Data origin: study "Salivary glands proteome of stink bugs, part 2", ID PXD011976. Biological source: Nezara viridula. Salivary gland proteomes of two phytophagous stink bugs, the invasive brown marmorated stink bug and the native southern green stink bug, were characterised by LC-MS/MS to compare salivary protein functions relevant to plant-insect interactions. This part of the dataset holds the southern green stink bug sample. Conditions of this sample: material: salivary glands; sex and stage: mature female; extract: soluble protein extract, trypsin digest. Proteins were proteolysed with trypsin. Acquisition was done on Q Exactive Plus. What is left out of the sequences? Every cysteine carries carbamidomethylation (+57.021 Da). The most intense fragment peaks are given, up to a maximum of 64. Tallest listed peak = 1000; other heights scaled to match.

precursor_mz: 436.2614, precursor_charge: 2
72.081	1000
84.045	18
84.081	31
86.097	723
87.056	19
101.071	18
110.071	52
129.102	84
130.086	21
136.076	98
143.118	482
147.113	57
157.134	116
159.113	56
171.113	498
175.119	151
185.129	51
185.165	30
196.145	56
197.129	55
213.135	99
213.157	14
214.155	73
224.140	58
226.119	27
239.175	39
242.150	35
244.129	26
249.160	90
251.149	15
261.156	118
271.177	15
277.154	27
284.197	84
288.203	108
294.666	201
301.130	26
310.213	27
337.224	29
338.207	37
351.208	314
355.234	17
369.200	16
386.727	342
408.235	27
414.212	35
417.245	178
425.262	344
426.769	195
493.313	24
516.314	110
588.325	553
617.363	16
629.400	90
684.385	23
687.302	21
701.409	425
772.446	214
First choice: VALYHLR (confidence 99%)
Molecular formula: C41H66N12O9
Bonds covered: 6 of 6
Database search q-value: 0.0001
Residues the ladder does not order: none
Identified fragments:
- immonium V, 72.081
- immonium L/I, 86.097
- y4, 588.325
- b2, 171.113
- a2, 143.118
- y5, 701.409
- y3, 425.262
- y6^2+, 386.727
- y5^2+, 351.208
- y6, 772.446
- y4^2+, 294.666
- y1, 175.119
- int AL-28, 157.134
- y2, 288.203
- immonium Y, 136.076
- int LY-28, 249.160
- b3, 284.197
- immonium H, 110.071
- int AL, 185.129
- int LYH, 414.212
- int LY, 277.154
- y3-17, 408.235
- int YH, 301.130
- y5-17, 684.385
- y2-17, 271.177
- int HL, 251.149
Likely also present: QLIVGVNK (2+, m/z 435.77): y1 147.113, b2 242.150, y2 261.156, b3 355.234, y4 417.245, y5 516.314, y6 629.400